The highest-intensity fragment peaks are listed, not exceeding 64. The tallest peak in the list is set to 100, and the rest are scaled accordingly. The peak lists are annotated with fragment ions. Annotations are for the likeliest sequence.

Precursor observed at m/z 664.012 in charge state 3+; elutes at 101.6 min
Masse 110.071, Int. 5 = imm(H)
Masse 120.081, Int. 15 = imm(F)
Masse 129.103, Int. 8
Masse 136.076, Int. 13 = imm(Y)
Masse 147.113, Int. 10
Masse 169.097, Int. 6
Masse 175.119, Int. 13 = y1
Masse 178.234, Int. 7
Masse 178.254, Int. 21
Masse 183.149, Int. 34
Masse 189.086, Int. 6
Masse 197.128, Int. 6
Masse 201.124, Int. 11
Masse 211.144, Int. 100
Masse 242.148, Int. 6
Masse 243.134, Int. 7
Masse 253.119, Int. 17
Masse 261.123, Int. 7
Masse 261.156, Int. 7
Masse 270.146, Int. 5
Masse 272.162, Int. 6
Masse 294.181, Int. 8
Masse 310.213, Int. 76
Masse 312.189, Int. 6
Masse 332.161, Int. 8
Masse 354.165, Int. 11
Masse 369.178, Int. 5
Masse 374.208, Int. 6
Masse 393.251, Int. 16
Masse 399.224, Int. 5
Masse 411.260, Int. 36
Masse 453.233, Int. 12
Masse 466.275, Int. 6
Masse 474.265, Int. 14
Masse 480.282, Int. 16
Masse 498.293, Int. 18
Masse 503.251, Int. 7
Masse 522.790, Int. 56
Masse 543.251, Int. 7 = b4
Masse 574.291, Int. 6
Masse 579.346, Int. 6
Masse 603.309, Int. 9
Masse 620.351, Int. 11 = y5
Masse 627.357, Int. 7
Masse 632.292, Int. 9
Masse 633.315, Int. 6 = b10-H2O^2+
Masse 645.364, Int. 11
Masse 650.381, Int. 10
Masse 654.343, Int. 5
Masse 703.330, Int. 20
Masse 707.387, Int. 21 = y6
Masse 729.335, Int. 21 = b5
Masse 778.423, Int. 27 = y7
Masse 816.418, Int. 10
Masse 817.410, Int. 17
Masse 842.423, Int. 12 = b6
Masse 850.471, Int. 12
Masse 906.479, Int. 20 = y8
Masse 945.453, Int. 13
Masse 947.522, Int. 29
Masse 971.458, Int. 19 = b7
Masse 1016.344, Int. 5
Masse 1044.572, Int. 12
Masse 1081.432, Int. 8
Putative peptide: HYIEWIELQASGQFLR
Match probability: 0.99
Elemental formula: C93H136N24O25
Theoretical neutral mass: 1989.0108 Da
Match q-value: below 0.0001
Residues the ladder does not order: H1-E4, G12-L15
Another precursor seems to contribute: APYIEEIEPPAEALATFK/3 at m/z 663.68, with y1 147.113, b2 169.097, y2 294.181, b3 332.161, b5 574.291, y5 579.346, b6 703.330, b7 816.418, y8 850.471, b8 945.453, y9 947.522, y10 1044.572

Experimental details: Origin (species): Moorella thermoacetica ATCC 39073. The sample: strain: ATCC 39073. Digestion enzyme: trypsin. MS/MS on Orbitrap Fusion Lumos, fragmentation by HCD.